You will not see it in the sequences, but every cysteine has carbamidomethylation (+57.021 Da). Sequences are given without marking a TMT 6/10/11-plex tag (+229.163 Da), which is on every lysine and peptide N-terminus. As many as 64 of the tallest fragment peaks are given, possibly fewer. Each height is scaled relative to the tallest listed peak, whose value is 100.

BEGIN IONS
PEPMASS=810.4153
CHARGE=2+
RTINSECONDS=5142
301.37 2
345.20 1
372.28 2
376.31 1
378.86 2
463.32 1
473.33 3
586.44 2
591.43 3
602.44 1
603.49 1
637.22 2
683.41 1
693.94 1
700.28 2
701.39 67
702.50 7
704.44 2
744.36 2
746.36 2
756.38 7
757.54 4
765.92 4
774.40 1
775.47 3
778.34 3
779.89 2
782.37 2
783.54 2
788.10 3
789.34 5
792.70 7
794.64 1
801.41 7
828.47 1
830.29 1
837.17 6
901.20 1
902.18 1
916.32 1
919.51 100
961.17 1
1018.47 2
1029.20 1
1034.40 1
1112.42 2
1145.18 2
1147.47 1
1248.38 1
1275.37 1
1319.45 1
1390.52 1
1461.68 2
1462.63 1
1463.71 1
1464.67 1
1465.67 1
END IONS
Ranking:
  AATLDPGYYTYR: almost certain
Modifications: only the fixed ones
Chemical formula: C72[13C]4H111N16[15N]O22
Theoretical neutral mass: 1618.8194 Da
Error: -2.1 ppm
Backbone bonds with an ion: 4 of 11
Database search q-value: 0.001
Residues the ladder does not order: A1-T3, P6-Y8, Y9-R12
Peak annotations: y7 at 919.51; b3 at 473.33; b4 at 586.44; b5 at 701.39; b8 at 1018.47; precursor-H2O++ at 801.41; b5 isotope at 702.50

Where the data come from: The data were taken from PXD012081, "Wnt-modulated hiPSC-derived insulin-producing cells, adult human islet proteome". The sample was obtained from Homo sapiens. The sample: run type: fraction series; material: hiPSC-derived pancreatic endocrine cells and adult pancreatic islets (mixed in TMT pool); extract: basic pH reversed-phase peptide fraction. The sample was digested using trypsin. Instrument: Orbitrap Fusion, CID. Low-resolution MS/MS; allow 0.5 m/z on fragment masses.